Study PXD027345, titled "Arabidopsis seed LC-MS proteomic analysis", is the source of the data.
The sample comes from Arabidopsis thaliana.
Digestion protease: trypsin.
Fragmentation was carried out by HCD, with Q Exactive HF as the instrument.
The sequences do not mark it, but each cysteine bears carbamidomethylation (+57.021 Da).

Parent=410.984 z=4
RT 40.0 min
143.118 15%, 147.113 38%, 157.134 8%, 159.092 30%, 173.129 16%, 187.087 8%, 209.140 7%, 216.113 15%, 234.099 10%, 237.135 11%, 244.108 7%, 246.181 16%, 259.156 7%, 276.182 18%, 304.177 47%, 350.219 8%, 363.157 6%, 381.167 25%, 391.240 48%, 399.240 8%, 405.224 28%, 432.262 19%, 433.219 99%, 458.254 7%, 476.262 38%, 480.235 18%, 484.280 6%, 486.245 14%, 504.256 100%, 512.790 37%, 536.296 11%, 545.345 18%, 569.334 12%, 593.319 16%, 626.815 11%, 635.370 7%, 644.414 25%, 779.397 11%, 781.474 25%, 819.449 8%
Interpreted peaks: {"147.113": "y1", "159.092": "immonium W", "209.140": "internal HV-CO", "216.113": "internal GW-CO", "237.135": "internal HV", "244.108": "internal GW", "246.181": "y2", "276.182": "a2", "304.177": "b2", "350.219": "internal HVI", "381.167": "internal GWH", "391.240": "y6^2", "399.240": "internal VIW", "405.224": "a3", "432.262": "y3", "433.219": "b3", "476.262": "a4", "480.235": "internal GWHV", "484.280": "y7^2", "486.245": "b4-H2O", "504.256": "b4", "512.790": "y8^2", "536.296": "internal WHVI", "545.345": "y4", "569.334": "y9^2", "644.414": "y5", "781.474": "y6"}
First choice: RFEALGWHVIWVK, probability 0.99
PTMs: none; Molecular formula: C81H117N21O16; Calculated monoisotopic mass: 1639.8987 Da; Share of listed intensity explained: 85%; Bonds covered: 11 of 12; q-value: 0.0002; Neutral mass: 1639.907 Da; Stretches of unproven order: R1-F2